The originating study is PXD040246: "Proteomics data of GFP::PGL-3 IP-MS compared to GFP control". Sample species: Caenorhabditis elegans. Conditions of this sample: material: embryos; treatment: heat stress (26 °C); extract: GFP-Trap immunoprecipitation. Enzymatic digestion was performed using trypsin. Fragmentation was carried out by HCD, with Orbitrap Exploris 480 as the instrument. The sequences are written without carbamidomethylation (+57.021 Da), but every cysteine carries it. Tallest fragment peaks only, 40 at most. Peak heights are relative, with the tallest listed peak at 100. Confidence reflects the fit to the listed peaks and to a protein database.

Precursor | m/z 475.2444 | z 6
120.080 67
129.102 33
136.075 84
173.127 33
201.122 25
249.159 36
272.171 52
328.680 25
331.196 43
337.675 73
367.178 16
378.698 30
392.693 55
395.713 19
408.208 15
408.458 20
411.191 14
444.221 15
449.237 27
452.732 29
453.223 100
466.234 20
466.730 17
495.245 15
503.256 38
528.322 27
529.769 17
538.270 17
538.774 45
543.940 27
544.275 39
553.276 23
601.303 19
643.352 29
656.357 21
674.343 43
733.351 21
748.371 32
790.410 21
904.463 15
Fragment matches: immonium F 120.080 | immonium Y 136.075 | y2 272.171 | b7^2 392.693 | y6^2 395.713 | y7-NH3^2 444.221 | b8^2 449.237 | y7^2 452.732 | y8^2 503.256 | y4 528.322 | y9-H2O^2 529.769 | y9^2 538.774 | b14^3 553.276 | y5 643.352 | b12-H2O^2 674.343 | y6 790.410 | y7 904.463
Sequence: TSHHALHLPEKNEYIATNFDQKPR (0.90)
Elemental formula: C126H192N38O38
Monoisotopic mass: 2845.4260 Da
Share of listed intensity explained: 47%
Bond coverage: 10 of 23
Taxon: Caenorhabditis elegans
Precursor neutral mass: 2845.423 Da
Residues whose order the peaks leave open: T1-H7, P9-Y14, Q21-K22, P23-R24